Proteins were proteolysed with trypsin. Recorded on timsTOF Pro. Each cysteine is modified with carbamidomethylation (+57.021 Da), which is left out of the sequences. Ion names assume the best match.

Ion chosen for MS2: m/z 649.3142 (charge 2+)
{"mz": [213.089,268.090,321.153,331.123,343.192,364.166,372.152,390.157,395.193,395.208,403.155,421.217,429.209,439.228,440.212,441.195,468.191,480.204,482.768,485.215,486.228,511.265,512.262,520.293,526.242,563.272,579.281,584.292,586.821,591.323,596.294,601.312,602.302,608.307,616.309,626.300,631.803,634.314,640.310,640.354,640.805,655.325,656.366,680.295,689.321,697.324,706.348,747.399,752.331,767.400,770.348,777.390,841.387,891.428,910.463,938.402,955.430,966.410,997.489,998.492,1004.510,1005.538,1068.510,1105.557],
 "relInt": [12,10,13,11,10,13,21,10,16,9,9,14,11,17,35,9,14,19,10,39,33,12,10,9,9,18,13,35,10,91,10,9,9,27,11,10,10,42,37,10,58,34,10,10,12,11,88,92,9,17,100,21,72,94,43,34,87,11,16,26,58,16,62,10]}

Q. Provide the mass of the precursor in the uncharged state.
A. The calculation (m/z − 1.00728) × 2 returns 1296.614 Da.

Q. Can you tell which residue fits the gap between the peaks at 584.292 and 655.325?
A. The distance between the peaks is 71.033, which fits the residue mass of alanine (A), 71.037.

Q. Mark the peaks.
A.
m/z 770.35: y6
m/z 891.43: y8-CH4SO
m/z 591.32: y5-CH4SO
m/z 706.35: y6-CH4SO
m/z 955.43: y8
m/z 841.39: y7
m/z 1068.51: y9
m/z 640.81: precursor-NH3 2+
m/z 1004.51: y9-CH4SO
m/z 485.22: y3
m/z 640.31: precursor-H2O 2+
m/z 584.29: y4
m/z 440.21: b4-NH3
m/z 655.33: y5
m/z 938.40: y8-NH3
m/z 372.15: internal NADA
m/z 777.39: y7-CH4SO
m/z 439.23: b4-H2O
m/z 421.22: y3-CH4SO
m/z 468.19: y3-NH3
m/z 321.15: y2-NH3
m/z 213.09: b2-NH3
m/z 697.32: b7-NH3
m/z 1105.56: y10-CH4SO
m/z 343.19: b3
m/z 752.33: y6-H2O
m/z 526.24: y9-NH3 2+

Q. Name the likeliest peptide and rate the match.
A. QTLNADAVM[Oxidation]YR
Chance of being right: 99%

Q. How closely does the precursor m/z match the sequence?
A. The error is +0.5 ppm relative to the theoretical m/z of 649.3139.

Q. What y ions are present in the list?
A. y3, y4, y5, y6, y7, y8 and y9.

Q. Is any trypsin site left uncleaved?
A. No missed sites.